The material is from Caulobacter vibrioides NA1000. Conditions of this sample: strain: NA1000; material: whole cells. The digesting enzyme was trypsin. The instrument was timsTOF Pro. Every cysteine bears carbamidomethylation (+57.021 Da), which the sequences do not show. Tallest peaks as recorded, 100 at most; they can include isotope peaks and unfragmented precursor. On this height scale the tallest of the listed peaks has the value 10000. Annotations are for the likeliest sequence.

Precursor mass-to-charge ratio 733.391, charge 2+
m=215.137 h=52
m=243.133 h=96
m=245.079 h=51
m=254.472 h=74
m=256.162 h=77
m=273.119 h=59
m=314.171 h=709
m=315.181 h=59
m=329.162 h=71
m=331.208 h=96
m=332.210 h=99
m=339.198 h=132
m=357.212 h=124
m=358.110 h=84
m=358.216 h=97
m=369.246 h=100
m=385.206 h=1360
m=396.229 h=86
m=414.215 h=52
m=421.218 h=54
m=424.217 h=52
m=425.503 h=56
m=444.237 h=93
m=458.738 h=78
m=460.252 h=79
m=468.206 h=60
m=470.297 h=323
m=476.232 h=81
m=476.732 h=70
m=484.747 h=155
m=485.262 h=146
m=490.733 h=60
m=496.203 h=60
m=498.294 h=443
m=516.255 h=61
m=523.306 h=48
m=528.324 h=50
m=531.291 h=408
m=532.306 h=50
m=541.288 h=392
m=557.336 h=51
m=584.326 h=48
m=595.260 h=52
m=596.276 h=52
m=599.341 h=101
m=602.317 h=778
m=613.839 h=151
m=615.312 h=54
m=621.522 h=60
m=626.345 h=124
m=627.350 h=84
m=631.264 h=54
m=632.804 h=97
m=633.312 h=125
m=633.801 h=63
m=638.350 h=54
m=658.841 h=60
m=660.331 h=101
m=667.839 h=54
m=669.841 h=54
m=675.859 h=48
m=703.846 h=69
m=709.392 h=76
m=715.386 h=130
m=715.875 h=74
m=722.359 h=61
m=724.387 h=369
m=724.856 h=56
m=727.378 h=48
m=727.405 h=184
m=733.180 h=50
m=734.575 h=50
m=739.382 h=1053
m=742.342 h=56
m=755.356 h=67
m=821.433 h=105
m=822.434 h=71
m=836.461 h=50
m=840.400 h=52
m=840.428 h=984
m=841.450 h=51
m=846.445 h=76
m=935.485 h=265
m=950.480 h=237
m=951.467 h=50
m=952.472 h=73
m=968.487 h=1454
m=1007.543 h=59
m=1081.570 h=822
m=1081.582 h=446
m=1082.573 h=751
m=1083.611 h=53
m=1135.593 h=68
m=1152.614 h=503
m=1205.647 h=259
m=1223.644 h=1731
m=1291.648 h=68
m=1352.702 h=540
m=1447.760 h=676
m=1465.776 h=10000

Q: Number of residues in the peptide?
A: Residue count: 14.

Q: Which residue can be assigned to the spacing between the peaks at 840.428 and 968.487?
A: The observed gap, 128.059, agrees with the residue mass of glutamine (Q), 128.059.

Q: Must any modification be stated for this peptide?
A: The answer is no.

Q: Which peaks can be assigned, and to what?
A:
m/z 331.208: y3 +GVR
m/z 460.252: y4 +E
m/z 531.291: y5 +A
m/z 602.317: y6 +A
m/z 739.382: y7 +H
m/z 840.428: y8 +T
m/z 968.487: y9 +Q
m/z 484.747: y9(2+)
m/z 1081.570: y10 +I
m/z 541.288: y10(2+)
m/z 1152.614: y11 +A
m/z 1223.644: y12 +A
m/z 1352.702: y13 +E
m/z 243.133: b2 +IE
m/z 314.171: b3 +A
m/z 385.206: b4 +A
m/z 498.294: b5 +I
m/z 626.345: b6 +Q
m/z 727.405: b7 +T
m/z 935.485: b9 +HA
m/z 1291.648: b13
m/z 722.359: y7-17
m/z 950.480: y9-18
m/z 951.467: y9-17
m/z 476.232: y9-17(2+)
m/z 1135.593: y11-17
m/z 1205.647: y12-18
m/z 667.839: y13-18(2+)
m/z 709.392: b7-18
m/z 846.445: b8-18
m/z 424.217: b8-17(2+)
m/z 215.137: a2
m/z 357.212: a4
m/z 470.297: a5
m/z 724.387: precursor-18(2+)
m/z 1465.776: precursor
m/z 256.162: int AAI
m/z 476.732: y9-17(2+) M+1
m/z 627.350: b6 M+1
m/z 1082.573: y10 M+1

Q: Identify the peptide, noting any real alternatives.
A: IEAAIQTHAAEGVR - high

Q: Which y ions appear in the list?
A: y3, y4, y5, y6, y7, y8, y9, y10, y11, y12 and y13.

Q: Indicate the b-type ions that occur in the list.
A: b2, b3, b4, b5, b6, b7, b9 and b13.

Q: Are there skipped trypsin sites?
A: No missed cleavages.

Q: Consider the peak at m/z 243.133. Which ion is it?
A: For m/z 243.133, the assignment is b2: the first 2 residues (IE), charge 1+.